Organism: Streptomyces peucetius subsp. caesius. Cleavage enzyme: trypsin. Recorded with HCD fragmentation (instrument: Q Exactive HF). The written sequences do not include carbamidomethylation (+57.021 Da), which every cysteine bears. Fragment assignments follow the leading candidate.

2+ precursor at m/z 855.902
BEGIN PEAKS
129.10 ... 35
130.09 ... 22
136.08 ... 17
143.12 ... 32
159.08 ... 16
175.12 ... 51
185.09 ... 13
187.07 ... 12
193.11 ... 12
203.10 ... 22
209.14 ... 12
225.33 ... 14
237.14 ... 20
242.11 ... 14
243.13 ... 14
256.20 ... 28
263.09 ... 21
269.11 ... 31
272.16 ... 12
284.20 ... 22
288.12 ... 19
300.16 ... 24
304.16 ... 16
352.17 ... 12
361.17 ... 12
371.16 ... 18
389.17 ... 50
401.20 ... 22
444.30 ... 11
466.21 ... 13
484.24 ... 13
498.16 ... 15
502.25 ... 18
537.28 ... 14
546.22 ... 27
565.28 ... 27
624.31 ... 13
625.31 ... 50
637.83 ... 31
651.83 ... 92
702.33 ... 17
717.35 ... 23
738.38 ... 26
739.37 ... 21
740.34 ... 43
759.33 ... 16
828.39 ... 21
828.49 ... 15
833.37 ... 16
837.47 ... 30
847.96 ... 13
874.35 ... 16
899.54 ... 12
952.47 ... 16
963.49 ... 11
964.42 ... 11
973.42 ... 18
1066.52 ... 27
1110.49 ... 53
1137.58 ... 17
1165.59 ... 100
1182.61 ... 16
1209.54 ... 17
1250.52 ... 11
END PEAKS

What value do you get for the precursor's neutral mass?
The calculation (m/z − 1.00728) × 2 returns 1709.789 Da.

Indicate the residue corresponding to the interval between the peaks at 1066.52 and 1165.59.
With a residue mass of 99.07, valine (V) matches the gap of 99.07.

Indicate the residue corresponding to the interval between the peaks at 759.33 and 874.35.
Taking the difference yields 115.02, in agreement with aspartate (D), residue mass 115.03.

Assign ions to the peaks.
{"546.22": "y5", "759.33": "y8", "874.35": "y9", "973.42": "y10", "1110.49": "y11", "1209.54": "y12", "203.10": "b2", "389.17": "b4", "502.25": "b5", "738.38": "b7", "952.47": "b9", "1066.52": "b11", "1165.59": "b12", "651.83": "b13++", "717.35": "b14++", "185.09": "b2-H2O", "242.11": "b3-H2O", "371.16": "b4-H2O", "484.24": "b5-H2O", "361.17": "a4", "288.12": "TGE internal", "300.16": "GEI internal", "401.20": "TGEI internal"}

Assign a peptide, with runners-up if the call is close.
TTGEIVHVDGGVHMMGA (99%)

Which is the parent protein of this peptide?
Enoyl-[acyl-carrier-protein] reductase [NADH] (fabI, A0ABY6IGC1), residues 238 to 254.

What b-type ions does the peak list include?
b2, b4, b5, b7, b9, b11, b12, b13 and b14.

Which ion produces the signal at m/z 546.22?
The signal at m/z 546.22 corresponds to y5, namely the last 5 residues (HMMGA), charge 1+.

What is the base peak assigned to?
m/z 1165.59 is labelled b12, which refers to the first 12 residues (TTGEIVHVDGGV), charge 1+.